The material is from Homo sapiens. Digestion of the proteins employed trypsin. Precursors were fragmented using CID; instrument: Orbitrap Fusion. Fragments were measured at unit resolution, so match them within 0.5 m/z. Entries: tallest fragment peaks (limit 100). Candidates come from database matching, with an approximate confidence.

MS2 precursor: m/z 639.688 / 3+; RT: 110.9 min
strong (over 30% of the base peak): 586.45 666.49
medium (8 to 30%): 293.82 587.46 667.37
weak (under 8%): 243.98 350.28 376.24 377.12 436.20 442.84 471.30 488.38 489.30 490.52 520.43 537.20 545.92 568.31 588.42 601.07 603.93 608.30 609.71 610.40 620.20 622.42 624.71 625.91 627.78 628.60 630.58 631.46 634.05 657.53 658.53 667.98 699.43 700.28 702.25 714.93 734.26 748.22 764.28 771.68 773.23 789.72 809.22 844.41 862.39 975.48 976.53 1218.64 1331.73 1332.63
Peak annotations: 376.24 y1 +K[TMT6plex], 586.45 y3 +PI, 293.82 y3 2+, 350.28 y4 2+ +L, 471.30 b3 +[TMT6plex]-GPS, 862.39 b7, 975.48 b8 +I, 488.38 b8 2+, 545.92 b9 2+ +D, 609.71 b10 2+ +Q, 1331.73 b11 +L, 666.49 b11 2+, 657.53 b11-H2O 2+, 377.12 y1 iso1, 587.46 y3 iso1, 976.53 b8 iso1
Candidates:
#1 [TMT6plex]-GPSSGSC[Carbamidomethyl]IDQLPIK[TMT6plex], probability 0.99
Mods: a TMT 6/10/11-plex tag on the N-terminus, carbamidomethylation on C7 and a TMT 6/10/11-plex tag on K14
Molecular formula: C77[13C]8H143N19[15N]2O26S
Intensity explained: 75%
Bonds covered: 7 of 13
Source protein: Synaptotagmin-11 (SYT11, Q9BT88)
Protein positions: 112-125
Species: Homo sapiens
Neutral mass: 1916.042 Da
Residues the ladder does not order: G1-S3, S4-C7, P12-I13